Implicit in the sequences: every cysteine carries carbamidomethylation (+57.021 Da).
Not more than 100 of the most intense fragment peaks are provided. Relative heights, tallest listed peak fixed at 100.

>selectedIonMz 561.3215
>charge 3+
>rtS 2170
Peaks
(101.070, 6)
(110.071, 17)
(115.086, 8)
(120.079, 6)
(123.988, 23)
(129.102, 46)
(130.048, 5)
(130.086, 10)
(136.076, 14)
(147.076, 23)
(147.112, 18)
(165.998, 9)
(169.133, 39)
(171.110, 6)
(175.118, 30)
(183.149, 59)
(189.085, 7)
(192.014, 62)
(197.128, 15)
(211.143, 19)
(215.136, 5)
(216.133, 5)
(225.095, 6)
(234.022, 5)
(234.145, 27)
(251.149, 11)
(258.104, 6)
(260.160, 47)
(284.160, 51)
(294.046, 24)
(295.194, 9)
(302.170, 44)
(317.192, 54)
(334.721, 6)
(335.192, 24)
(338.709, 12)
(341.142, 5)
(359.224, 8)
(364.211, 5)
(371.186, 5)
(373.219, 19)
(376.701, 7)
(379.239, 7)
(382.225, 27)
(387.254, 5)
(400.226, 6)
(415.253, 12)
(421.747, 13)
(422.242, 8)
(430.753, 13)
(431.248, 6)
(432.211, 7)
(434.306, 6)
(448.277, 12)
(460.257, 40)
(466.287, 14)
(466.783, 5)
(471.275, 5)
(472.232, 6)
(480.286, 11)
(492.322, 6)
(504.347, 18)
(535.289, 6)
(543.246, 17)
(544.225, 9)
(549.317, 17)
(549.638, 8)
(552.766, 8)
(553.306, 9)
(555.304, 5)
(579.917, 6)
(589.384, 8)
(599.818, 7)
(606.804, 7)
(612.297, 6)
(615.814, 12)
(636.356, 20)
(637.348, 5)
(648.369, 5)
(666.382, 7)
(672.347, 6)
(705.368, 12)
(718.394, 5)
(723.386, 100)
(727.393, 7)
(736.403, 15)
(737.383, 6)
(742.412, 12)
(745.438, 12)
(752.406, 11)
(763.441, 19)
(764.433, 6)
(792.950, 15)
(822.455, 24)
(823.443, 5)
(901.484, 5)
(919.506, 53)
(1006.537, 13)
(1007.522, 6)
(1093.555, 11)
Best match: PLKLHSSPVSSTLTSK [high, 99%]
Mods: none; Error: +1.0 ppm; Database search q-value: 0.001; Organism: Mus musculus; Order not shown by the fragments: K3-L4
Fragment ions: y1 +K (147.112); y2 +S (234.145); y3 +T (335.192); y4 +L (448.277); y5 +T (549.317); y6 +S (636.356); y7 +S (723.386); y8 +V (822.455); y9 +P (919.506); y9(2+) (460.257); y10 +S (1006.537); y12(2+) +HS (615.814); y14(2+) +KL (736.403); y15(2+) +L (792.950); b2 +PL (211.143); b5 +KLH (589.384); b5(2+) (295.194); b6(2+) +S (338.709); b7 +S (763.441); b7(2+) (382.225); b8(2+) +P (430.753); b9(2+) +V (480.286); y1-H2O (129.102); y1-NH3 (130.086); y2-H2O (216.133); y4-NH3 (431.248); y7-H2O (705.368); b4-H2O (434.306); b7-H2O (745.438); b7-H2O(2+) (373.219); b8-H2O(2+) (421.747); b8-NH3(2+) (422.242); a2 (183.149); internal-PV-CO (169.133); internal-ST (189.085); internal-PV (197.128); internal-TL (215.136); internal-HS (225.095); internal-LH (251.149); internal-SPV (284.160); internal-STL (302.170); internal-SSPV (371.186); internal-KLH (379.239); internal-PVSST (472.232); internal-LKLH (492.322); imm. H (110.071); y6 isotope (637.348); b7 isotope (764.433)

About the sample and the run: The study's record names Mus musculus and Rattus norvegicus. Sample details: material: brain plasma membrane-enriched fraction; genotype: TRPC1 knockout; treatment: affinity purification with anti-TRPC1 antibodies (1A+1B); extract: solubilised in ComplexioLyte CL-91. Enzymatic digestion was performed using trypsin.